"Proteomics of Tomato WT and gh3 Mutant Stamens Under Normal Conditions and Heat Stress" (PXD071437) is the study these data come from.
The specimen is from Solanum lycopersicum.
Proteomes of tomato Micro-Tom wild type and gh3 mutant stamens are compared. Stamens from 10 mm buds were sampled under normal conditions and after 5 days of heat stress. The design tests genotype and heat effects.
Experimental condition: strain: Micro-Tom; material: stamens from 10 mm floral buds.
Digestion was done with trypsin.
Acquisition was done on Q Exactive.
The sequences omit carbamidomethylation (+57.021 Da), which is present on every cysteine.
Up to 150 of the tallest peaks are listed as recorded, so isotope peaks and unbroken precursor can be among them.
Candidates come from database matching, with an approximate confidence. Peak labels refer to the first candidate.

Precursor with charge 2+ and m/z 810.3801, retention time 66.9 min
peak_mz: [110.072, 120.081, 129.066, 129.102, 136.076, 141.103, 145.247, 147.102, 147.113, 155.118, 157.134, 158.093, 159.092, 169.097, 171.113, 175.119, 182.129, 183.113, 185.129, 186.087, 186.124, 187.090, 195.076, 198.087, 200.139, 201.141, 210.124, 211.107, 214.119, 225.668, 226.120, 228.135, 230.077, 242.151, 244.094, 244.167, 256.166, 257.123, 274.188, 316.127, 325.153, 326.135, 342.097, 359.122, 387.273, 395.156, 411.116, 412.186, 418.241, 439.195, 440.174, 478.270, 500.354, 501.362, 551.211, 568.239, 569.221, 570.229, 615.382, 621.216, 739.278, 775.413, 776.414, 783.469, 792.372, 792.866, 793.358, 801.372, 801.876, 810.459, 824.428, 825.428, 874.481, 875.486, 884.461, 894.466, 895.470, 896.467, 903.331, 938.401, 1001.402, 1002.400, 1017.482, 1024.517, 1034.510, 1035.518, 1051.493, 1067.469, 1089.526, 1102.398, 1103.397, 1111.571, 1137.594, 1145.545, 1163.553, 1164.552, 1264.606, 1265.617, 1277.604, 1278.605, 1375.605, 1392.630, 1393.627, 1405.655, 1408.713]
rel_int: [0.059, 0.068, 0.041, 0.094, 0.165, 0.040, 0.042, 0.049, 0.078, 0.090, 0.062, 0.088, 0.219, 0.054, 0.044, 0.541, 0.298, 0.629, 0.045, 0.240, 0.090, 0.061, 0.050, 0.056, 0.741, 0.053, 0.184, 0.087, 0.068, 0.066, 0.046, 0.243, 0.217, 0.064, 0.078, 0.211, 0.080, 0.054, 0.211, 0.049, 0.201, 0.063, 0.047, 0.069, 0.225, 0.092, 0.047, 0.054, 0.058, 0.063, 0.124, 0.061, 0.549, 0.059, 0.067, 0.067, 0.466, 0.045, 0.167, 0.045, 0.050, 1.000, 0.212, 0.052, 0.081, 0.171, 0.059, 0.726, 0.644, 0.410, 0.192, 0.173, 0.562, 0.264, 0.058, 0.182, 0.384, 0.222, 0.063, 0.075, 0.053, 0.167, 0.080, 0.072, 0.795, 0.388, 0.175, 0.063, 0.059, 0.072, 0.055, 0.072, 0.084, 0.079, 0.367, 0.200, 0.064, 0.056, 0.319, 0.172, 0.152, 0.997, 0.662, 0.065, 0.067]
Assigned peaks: 775.413 y6; 1392.630 y11; 1034.510 y8; 200.139 a2; 801.372 prec-H2O++; 1393.627 y11 iso1; 801.876 prec-H2O++ iso1; 874.481 y7; 500.354 y4; 175.119 y1; 569.221 b5-NH3; 1035.518 y8 iso1; 1163.553 y9; 1277.604 y10; 875.486 y7 iso1; 228.135 b2; 387.273 y3; 230.077 int(DN); 776.414 y6 iso1; 274.188 y2; 325.153 b3-H2O; 1164.552 y9 iso1; 210.124 b2-H2O; 1278.605 y10 iso1; 615.382 y5; 1375.605 y11-NH3; 440.174 b4-NH3; 158.093 y1-NH3; 211.107 b2-NH3; 1017.482 y8-NH3; 1145.545 y9-H2O; 244.094 int(NE); 1102.398 b9-H2O; 359.122 int(DNE); 568.239 b5-H2O; 439.195 b4-H2O; 326.135 b3-NH3; 501.362 y4 iso1; 1103.397 b9-H2O iso1; 201.141 a2 iso1; 570.229 b5-NH3 iso1
Proposed sequence: QVDNECVCDLLVR, confident
Modifications: only the fixed ones
Precursor mass error: +0.8 ppm
Share of listed intensity explained: 64%
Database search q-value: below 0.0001
Source protein: Bifunctional inhibitor/plant lipid transfer protein/seed storage helical domain-containing protein (LOC101258484, A0A3Q7I549)
Location: 103-115
Residues the ladder does not order: Q1-V2